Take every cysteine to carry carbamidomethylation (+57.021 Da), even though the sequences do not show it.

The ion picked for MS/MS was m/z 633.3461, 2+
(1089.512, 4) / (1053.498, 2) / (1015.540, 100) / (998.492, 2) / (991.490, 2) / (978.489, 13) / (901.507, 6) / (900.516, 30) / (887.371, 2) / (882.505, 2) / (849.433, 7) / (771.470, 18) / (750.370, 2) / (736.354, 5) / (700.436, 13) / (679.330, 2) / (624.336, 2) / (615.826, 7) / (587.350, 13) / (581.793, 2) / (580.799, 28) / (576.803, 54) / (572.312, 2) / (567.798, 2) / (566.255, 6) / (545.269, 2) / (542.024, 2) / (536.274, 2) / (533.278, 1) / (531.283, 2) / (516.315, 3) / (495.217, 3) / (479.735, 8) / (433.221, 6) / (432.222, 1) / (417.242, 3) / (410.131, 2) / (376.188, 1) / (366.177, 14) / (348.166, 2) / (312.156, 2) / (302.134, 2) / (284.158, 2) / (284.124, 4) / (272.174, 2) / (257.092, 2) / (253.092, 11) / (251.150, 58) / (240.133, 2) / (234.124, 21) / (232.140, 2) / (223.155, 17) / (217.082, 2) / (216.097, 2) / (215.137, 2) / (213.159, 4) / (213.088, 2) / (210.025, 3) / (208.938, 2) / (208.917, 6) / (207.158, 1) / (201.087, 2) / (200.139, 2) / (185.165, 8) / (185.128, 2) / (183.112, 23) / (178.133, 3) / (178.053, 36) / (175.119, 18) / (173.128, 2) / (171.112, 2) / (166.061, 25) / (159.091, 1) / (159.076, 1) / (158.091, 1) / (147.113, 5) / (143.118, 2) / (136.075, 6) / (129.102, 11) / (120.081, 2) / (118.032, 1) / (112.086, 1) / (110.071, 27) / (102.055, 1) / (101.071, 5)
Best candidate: LHDEALAVLER - 99%
Chemical formula: C55H92N16O18
Theoretical neutral mass: 1264.6776 Da
Mass error: +0.1 ppm
Cleavages seen: 9 of 10
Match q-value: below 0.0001
Protein: Histidinol-phosphatase (RAM_04985, A0A9R0U6D2)
Protein positions: 251-261
Organism: Amycolatopsis mediterranei
Order not fixed by the main ion series: L9-E10
Interpreted peaks: 1015.540: y9; 251.150: b2; 576.803: y10²⁺; 900.516: y8; 110.071: immonium H; 175.119: y1; 771.470: y7; 223.155: a2; 366.177: b3; 700.436: y6; 587.350: y5; 253.092: internal HD; 185.165: internal VL-CO; 566.255: b5; 213.159: internal VL; 495.217: b4; 516.315: y4; 417.242: y3; 348.166: b3-H2O; 143.118: internal AV-CO; 567.798: y10-H2O²⁺; 171.112: internal AV; 750.370: b7; 185.128: internal AL; 882.505: y8-H2O; 624.336: parent-H2O²⁺; 201.087: internal EA; 158.091: y1-NH3; 102.055: immonium E; 112.086: immonium R-NH3

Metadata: Biological source: Amycolatopsis mediterranei S699. The digesting enzyme was trypsin. Analysis was carried out on Q Exactive.